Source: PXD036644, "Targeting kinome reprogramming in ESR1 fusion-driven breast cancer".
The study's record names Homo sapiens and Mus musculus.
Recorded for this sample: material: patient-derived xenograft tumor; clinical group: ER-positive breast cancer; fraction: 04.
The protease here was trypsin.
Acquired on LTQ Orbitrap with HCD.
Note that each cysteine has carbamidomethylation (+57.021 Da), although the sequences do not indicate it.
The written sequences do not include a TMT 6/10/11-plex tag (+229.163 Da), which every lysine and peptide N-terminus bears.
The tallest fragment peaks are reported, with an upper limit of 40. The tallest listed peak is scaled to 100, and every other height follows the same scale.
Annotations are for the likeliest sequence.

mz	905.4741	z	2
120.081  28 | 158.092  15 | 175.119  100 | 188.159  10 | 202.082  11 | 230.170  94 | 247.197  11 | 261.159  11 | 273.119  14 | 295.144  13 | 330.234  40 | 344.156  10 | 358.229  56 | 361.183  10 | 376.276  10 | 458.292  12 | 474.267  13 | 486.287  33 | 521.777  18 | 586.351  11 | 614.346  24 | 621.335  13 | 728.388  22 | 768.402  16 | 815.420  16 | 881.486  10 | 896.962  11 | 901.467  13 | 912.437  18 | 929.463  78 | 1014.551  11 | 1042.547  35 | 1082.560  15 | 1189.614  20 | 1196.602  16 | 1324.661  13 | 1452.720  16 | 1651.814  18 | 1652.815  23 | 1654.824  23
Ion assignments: 175.12 (y1 +R); 361.18 (y3 +AD); 474.27 (y4 +L); 621.34 (y5 +F); 768.40 (y6 +F); 881.49 (y7 +I); 1082.56 (y9 +SN); 1196.60 (y10 +N); 1324.66 (y11 +Q); 1452.72 (y12 +Q); 358.23 (b1 +Q); 486.29 (b2 +Q); 614.35 (b3 +Q); 728.39 (b4 +N); 815.42 (b5 +S); 929.46 (b6 +N); 1042.55 (b7 +I); 1189.61 (b8 +F); 158.09 (y1-NH3); 273.12 (y2-NH3); 344.16 (y3-NH3); 912.44 (b6-NH3); 330.23 (a1); 458.29 (a2); 586.35 (a3); 901.47 (a6); 1014.55 (a7); 896.96 (prec-NH3++); 202.08 (internal NS); 261.16 (internal IF); 295.14 (internal FF); 120.08 (imm F); 230.17 (tag ion)
Likeliest peptide: QQQNSNIFFLADR
Certainty: confident
Other possibilities: none found
Chemical formula: C77[13C]4H125N22[15N]O24 | Precursor error: -2.0 ppm | Backbone bonds with an ion: 11 of 12 | Organism: Homo sapiens | Neutral mass: 1808.934 Da | Order not shown by the fragments: A11-D12